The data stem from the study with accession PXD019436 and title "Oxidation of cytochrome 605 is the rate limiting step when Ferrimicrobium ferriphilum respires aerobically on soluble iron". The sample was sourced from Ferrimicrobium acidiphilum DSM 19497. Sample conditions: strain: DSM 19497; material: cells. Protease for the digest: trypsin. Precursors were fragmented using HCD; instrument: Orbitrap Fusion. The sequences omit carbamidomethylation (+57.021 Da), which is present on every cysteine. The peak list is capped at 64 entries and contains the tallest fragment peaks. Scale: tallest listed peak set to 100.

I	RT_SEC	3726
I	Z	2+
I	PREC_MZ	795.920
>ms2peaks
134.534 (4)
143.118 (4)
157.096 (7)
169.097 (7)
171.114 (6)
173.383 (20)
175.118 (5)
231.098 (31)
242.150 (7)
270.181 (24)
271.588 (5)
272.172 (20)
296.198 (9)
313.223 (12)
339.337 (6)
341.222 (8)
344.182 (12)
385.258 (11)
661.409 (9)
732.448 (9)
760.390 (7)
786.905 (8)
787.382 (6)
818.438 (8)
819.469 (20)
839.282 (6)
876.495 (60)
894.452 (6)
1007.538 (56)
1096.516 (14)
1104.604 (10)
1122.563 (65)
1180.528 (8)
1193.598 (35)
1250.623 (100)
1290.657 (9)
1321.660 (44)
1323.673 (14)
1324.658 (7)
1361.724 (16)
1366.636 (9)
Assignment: VGLAGADMGSAYLLPR
P(correct): 99%
PTMs: none | Elemental formula: C70H115N19O21S | Theoretical neutral mass: 1589.8236 Da | Explained intensity: 70%
Fragment annotation: [(143.118, "int. GL-CO"), (157.096, "b2"), (171.114, "int. GL"), (175.118, "y1"), (242.150, "int. GLA"), (270.181, "b3"), (272.172, "y2"), (313.223, "a4"), (341.222, "b4"), (385.258, "y3"), (661.409, "y5"), (732.448, "y6"), (786.905, "precursor-H2O²⁺"), (819.469, "y7"), (876.495, "y8"), (1007.538, "y9"), (1122.563, "y10"), (1193.598, "y11"), (1250.623, "y12"), (1321.660, "y13")]